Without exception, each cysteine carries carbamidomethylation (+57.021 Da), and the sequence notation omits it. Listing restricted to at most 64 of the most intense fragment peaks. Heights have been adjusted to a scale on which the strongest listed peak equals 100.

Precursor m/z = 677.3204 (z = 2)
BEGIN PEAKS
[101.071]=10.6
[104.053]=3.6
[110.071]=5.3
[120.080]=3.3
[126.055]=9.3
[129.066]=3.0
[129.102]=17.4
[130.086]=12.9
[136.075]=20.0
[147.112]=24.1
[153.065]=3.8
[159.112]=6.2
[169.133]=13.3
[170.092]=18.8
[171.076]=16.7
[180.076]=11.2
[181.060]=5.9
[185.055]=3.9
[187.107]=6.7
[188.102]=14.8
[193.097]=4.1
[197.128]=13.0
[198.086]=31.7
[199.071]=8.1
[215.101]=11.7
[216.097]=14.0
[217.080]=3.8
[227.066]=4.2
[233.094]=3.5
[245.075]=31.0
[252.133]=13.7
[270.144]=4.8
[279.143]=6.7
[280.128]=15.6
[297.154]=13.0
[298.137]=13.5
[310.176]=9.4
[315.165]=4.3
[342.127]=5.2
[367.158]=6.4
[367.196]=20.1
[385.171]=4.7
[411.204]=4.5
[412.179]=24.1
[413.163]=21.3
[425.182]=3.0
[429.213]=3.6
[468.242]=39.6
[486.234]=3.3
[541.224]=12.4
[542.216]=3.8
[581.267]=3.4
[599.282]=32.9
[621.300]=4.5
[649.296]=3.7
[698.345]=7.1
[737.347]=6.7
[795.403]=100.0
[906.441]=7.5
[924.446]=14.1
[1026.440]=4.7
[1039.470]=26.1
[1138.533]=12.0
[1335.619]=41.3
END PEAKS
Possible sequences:
1. QSVDEPVMTGYK	almost certain
Elemental formula: C58H92N14O21S; Share of listed intensity explained: 76%; Bonds covered: 10 of 11; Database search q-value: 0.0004; Observed mass: 1352.626 Da; Residues whose order the peaks leave open: Q1-S2
Matched peaks:
m/z 147.11: y1
m/z 310.18: y2
m/z 367.20: y3
m/z 468.24: y4
m/z 599.28: y5
m/z 698.35: y6
m/z 795.40: y7
m/z 924.45: y8
m/z 1039.47: y9
m/z 1138.53: y10
m/z 216.10: b2
m/z 315.17: b3
m/z 129.10: y1-H2O
m/z 130.09: y1-NH3
m/z 581.27: y5-H2O
m/z 906.44: y8-H2O
m/z 198.09: b2-H2O
m/z 199.07: b2-NH3
m/z 297.15: b3-H2O
m/z 298.14: b3-NH3
m/z 412.18: b4-H2O
m/z 413.16: b4-NH3
m/z 541.22: b5-H2O
m/z 737.35: b7-H2O
m/z 101.07: a1
m/z 188.10: a2
m/z 159.11: SV-CO internal
m/z 169.13: PV-CO internal
m/z 187.11: SV internal
m/z 197.13: PV internal
m/z 215.10: VD internal
m/z 217.08: DE-CO internal
m/z 227.07: DE-H2O internal
m/z 233.09: MT internal
m/z 245.08: DE internal
m/z 342.13: DEP internal
m/z 429.21: PVMT internal
m/z 486.23: PVMTG internal
m/z 649.30: PVMTGY internal
m/z 104.05: imm(M)
m/z 136.08: imm(Y)

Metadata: Proteins were subjected to digestion with trypsin. The mass spectrometer was Q Exactive. Processing: isotope clusters collapsed and converted to charge 1; other peaks left as measured.